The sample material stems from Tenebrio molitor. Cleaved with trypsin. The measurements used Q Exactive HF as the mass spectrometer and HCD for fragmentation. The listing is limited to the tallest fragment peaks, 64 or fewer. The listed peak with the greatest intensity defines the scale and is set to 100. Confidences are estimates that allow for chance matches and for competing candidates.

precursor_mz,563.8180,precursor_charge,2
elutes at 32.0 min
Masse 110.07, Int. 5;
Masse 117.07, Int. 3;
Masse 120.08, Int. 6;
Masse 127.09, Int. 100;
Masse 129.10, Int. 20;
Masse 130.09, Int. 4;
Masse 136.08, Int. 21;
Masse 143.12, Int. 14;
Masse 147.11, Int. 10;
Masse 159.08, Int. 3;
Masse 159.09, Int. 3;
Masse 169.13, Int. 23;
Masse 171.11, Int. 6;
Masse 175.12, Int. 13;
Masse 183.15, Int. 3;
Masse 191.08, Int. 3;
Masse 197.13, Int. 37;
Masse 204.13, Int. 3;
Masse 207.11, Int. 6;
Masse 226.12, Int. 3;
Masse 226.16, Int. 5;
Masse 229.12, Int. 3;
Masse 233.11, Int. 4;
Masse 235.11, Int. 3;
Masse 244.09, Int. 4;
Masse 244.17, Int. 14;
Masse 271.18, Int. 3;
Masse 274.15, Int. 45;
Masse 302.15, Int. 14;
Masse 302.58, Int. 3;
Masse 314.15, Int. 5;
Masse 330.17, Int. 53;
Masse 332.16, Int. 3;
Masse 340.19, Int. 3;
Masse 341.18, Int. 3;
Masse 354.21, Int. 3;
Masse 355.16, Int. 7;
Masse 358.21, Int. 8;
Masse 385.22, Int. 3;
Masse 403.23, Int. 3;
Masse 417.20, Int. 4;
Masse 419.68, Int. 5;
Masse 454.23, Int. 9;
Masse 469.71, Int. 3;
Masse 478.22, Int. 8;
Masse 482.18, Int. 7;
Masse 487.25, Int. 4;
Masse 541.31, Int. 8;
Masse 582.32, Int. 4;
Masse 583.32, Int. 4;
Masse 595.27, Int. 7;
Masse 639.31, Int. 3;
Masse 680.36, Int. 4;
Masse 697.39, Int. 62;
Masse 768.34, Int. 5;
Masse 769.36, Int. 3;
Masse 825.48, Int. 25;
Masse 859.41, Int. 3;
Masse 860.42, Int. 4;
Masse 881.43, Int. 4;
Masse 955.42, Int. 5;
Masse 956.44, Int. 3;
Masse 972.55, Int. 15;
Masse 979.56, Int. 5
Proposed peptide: [+57.0215]-PFKPIENPK - fairly confident
Modifications: carbamidomethylation on the N-terminus
Molecular formula: C53H83N13O14
Calculated mass: 1125.6182 Da
Error: +2.8 ppm
Explained intensity: 52%
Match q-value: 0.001
Protein: LIM zinc-binding domain-containing protein (GEV33_013771, A0A8J6L7Q2)
Protein positions: 2-10
Measured neutral mass: 1125.621 Da
Peaks accounted for: Imm-F (120.08); a_1 (127.09); y_1-H2O (129.10); y_1-NH3 (130.09); y_1 (147.11); y_2-H2O (226.16); EN internal (244.09); y_2 (244.17); a_2 (274.15); b_2 (302.15); y_6-H2O²⁺ (340.19); y_3-NH3 (341.18); y_3 (358.21); y_4 (487.25); y_5-H2O (582.32); y_6-NH3 (680.36); y_6 (697.39); y_7 (825.48); y_8 (972.55)